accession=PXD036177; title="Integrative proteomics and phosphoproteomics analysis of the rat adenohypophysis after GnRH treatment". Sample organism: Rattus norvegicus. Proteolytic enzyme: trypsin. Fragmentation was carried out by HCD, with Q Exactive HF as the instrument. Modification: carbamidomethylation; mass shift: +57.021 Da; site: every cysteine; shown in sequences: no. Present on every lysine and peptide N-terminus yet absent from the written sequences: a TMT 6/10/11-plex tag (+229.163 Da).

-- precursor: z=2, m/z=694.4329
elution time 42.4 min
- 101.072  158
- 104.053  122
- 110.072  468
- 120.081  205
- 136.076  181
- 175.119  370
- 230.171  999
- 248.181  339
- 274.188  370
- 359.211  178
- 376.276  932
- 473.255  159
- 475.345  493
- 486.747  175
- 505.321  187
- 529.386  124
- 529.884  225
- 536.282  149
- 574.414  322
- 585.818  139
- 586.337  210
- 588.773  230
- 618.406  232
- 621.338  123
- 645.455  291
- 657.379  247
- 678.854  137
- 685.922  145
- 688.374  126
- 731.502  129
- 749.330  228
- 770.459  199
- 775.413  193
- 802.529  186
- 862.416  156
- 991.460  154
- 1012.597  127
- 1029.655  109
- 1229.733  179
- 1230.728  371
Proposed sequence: ENLAILEK 0.99
Formula: C57[13C]8H112N12[15N]2O18
Monoisotopic mass: 1386.8488 Da
Explained intensity: 39%
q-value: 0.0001
Order taken from the database: none
Labelled peaks: whole tag (230.171), b_1 (359.211), y_1 (376.276), b_2 (473.255), y_2 (505.321), b_3 (586.337), y_3 (618.406), b_4 (657.379), precursor-NH3^2+ (685.922), b_5 (770.459), y_5 (802.529), b_7 (1012.597), y_7 (1029.655)
Probable co-eluting peptide: EMSGDLEQGM(+15.99)LAVVK, charge 3, m/z 694.37; its peaks: y_2 (475.345), y_3 (574.414), y_4 (645.455), b_6 (862.416), b_7 (991.460)